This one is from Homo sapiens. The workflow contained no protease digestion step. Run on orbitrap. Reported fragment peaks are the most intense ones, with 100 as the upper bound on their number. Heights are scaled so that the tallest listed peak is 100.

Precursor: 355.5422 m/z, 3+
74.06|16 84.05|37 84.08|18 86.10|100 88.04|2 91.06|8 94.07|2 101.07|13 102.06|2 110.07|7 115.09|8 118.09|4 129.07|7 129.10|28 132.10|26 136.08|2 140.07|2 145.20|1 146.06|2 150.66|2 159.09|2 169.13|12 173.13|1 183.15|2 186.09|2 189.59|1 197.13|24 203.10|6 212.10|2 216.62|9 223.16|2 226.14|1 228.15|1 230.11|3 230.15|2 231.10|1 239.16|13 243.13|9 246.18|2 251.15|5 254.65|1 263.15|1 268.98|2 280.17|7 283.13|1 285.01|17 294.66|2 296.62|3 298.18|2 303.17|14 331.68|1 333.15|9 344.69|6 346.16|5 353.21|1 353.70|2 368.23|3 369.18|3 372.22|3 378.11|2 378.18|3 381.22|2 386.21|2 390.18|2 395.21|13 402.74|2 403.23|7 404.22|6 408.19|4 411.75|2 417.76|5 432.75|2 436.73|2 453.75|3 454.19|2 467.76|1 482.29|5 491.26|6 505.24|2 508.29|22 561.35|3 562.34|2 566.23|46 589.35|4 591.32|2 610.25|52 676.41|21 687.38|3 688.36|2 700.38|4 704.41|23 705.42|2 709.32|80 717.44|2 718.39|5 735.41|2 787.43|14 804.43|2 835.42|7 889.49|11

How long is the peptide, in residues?
The peptide has 9 residues.

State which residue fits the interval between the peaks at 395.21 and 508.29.
The residue matching the gap of 113.08 is leucine or isoleucine (L/I), residue mass 113.08.

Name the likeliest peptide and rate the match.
{"KEHLPVTQI": "99%"}

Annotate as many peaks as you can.
  86.10 immonium L/I
  84.05 immonium E-H2O
  132.10 y1
  704.41 b6
  508.29 b4
  676.41 a6
  84.08 immonium K-NH3
  74.06 immonium T
  303.17 b5²⁺
  101.07 immonium Q
  395.21 b3
  243.13 y2-NH3
  110.07 immonium H
  280.17 int PVT-H2O
  403.23 b7²⁺
  491.26 b4-NH3
  378.18 b3-NH3
  687.38 b6-NH3
  102.06 immonium E
  230.15 a2
  298.18 int PVT
  294.66 b5-NH3²⁺
  189.59 b3-NH3²⁺
  254.65 b4²⁺

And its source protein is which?
Contactin-associated protein-like 3B (CNTNAP3B, Q96NU0), residues 756 to 764 (shared; other genes: 1).